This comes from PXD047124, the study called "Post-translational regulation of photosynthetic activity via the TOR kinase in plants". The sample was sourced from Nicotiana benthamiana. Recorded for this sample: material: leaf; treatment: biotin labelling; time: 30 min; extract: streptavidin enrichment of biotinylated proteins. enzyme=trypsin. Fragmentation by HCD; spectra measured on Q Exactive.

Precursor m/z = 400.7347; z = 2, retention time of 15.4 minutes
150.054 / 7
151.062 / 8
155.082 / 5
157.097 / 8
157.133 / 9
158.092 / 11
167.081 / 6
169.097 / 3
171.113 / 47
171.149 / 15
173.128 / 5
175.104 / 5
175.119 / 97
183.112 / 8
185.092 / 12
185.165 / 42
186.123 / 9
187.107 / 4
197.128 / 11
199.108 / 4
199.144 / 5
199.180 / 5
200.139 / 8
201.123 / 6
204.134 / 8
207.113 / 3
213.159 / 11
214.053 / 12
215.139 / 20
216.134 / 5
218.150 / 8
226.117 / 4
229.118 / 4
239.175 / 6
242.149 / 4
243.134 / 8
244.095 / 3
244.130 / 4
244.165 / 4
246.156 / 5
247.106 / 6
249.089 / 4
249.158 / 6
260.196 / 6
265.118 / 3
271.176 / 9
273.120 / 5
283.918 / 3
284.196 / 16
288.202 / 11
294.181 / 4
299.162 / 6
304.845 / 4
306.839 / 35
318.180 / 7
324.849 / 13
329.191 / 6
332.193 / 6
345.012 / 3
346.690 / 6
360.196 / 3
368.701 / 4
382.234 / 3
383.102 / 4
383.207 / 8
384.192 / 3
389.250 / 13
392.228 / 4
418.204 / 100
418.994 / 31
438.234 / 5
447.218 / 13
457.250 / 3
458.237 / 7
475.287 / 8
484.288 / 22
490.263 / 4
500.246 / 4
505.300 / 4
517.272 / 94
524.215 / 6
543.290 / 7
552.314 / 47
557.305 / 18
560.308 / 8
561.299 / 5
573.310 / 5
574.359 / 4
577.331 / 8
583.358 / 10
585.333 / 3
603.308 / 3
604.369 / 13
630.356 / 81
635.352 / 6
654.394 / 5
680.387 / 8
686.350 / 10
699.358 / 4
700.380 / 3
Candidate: AVIVGADR (90%)
Molecular formula: C34H61N11O11 | Theoretical neutral mass: 799.4552 Da | Precursor mass error: -0.4 ppm | Matched intensity: 38% | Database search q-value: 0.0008 | Observed mass: 799.455 Da | Order not fixed by the main ion series: A1-V2, G5-D7
Marked peaks: 158.092: y1-NH3, 171.113: b2, 175.119: y1, 244.095: GAD internal, 273.120: y2-NH3, 284.196: b3, 418.204: y4, 500.246: y5-NH3, 517.272: y5, 630.356: y6